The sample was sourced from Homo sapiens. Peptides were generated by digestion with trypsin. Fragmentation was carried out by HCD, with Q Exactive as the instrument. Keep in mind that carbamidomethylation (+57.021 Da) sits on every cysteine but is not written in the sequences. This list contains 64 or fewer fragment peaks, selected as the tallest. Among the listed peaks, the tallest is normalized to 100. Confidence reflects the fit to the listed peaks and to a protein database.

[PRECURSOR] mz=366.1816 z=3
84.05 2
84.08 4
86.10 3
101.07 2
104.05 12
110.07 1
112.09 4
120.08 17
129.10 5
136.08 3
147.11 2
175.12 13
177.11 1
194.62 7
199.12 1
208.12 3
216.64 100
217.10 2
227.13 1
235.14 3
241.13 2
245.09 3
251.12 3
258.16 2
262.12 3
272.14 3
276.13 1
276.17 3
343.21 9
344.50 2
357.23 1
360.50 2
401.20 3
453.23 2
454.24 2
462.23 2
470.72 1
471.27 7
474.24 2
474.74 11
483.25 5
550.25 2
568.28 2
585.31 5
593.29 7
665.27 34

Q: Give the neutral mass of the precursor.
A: That works out to 1095.523 Da: (m/z − 1.00728) × 3.

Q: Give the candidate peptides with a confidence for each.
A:
#1 MFDRDTRR, probability 90%

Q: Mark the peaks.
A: 216.64 (y3 2+), 665.27 (b5), 120.08 (F immonium), 175.12 (y1), 104.05 (M immonium), 474.74 (y7-NH3 2+), 483.25 (y7 2+), 112.09 (R-NH3 immonium), 272.14 (DR internal), 235.14 (y5 3+), 208.12 (y3-NH3 2+), 251.12 (a2), 401.20 (y6-NH3 2+), 474.24 (y7-H2O 2+), 258.16 (TR internal), 360.50 (precursor-NH3 3+), 550.25 (b4)